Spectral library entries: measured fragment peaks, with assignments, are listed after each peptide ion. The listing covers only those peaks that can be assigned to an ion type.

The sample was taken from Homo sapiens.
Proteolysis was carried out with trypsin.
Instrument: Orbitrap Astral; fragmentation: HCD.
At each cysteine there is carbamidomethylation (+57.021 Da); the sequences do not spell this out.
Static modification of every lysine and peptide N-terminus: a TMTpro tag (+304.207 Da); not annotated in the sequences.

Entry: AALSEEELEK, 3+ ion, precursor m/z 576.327
281.679 80 y2-H2O(2+)
305.214 284 cleaved tag
346.125 58 int SEE
376.249 133 b1
388.134 68 int EEE
447.288 412 b2
451.319 999 y1
532.380 66 a3
560.371 856 b3
562.350 298 y2-H2O
570.318 54 parent-H2O(3+)
580.360 946 y2
629.391 364 b4-H2O
647.400 318 b4
693.444 296 y3
748.452 68 a5
758.432 93 b5-H2O
776.447 466 b5
822.483 78 y4
905.492 380 b6
1006.538 45 a7
1034.529 298 b7
Match probability: 0.99

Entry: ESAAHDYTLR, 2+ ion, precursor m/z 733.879
110.071 235 imm H
136.075 78 imm Y
158.092 52 y1-NH3
175.118 467 y1
271.175 92 y2-NH3
288.201 128 y2
389.252 112 y3
406.262 152 a1
434.256 190 b1
458.225 289 b6(2+)
517.255 82 y9(2+)
521.295 51 b2
535.283 51 y4-NH3
539.756 125 b7(2+)
552.313 999 y4
581.274 238 b8-H2O(2+)
592.329 61 b3
646.822 58 b9(2+)
663.365 256 b4
667.339 96 y5
724.880 75 parent-H2O(2+)
725.382 76 parent-H2O(2+) isotope
804.396 176 y6
875.433 104 y7
915.445 160 b6
1033.504 407 y9
Match probability: 0.99

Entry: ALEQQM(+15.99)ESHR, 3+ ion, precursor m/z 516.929
110.071 133 imm H
112.087 47 imm R-NH3
157.108 36 y1-H2O
175.118 518 y1
240.098 159 int EQ-H2O
255.623 27 y4-H2O(2+)
258.109 48 int EQ
295.152 48 y2-NH3
305.215 67 cleaved tag
312.177 127 y2
348.255 145 a1
376.251 999 b1
382.181 53 y3-NH3
393.170 69 y6-H2O(2+)
399.209 283 y3
461.338 72 a2
489.335 981 b2
510.240 84 y4-H2O
511.256 45 parent-NH3(3+)
528.250 285 y4
590.381 76 a3
611.288 359 y5-CH4SO
618.378 720 b3
657.273 25 y5-H2O
675.282 188 y5
718.437 30 a4
728.425 40 b4-H2O
739.349 227 y6-CH4SO
746.434 179 b4
786.315 33 y6-NH3
803.349 109 y6
874.500 33 b5
931.405 30 y7
1109.524 24 y9-CH4SO
Match probability: 0.99

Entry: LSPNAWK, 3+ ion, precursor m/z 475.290
159.091 615 imm W
305.213 246 cleaved tag
418.296 413 b1
451.319 999 y1
469.615 138 parent-NH3(3+)
477.335 74 a2
487.315 127 b2-H2O
505.329 617 b2
602.384 122 b3
637.407 316 y2
716.429 200 b4
787.461 451 b5
Match probability: 0.99

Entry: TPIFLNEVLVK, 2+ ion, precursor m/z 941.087
120.080 184 imm F
305.215 324 cleaved tag
343.160 134 int NEV
358.211 286 int PIF
378.267 109 a1
406.261 964 b1
451.321 999 y1
550.386 714 y2
588.410 121 a3
616.396 539 b3
663.468 744 y3
762.545 181 y4
763.470 430 b4
876.553 178 b5
932.578 148 parent-NH3(2+)
988.617 92 y6-NH3
1119.639 430 b7
1218.705 128 b8
1265.800 105 y8
Match probability: 0.99

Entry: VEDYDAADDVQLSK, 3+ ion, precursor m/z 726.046
136.076 456 imm Y
258.109 288 int DAA
302.096 239 int ADD
305.215 273 cleaved tag
373.134 166 int DAAD
381.247 138 y4-H2O(2+)
404.281 650 b1
451.317 682 y1
523.168 116 int EDYD
533.329 282 b2
538.349 999 y2
648.352 720 b3
651.440 338 y3
779.499 218 y4
811.421 366 b4
926.442 785 b5
993.598 130 y6
997.483 347 b6
1068.511 287 b7
1183.553 137 b8
1298.568 494 b9
Match probability: 0.99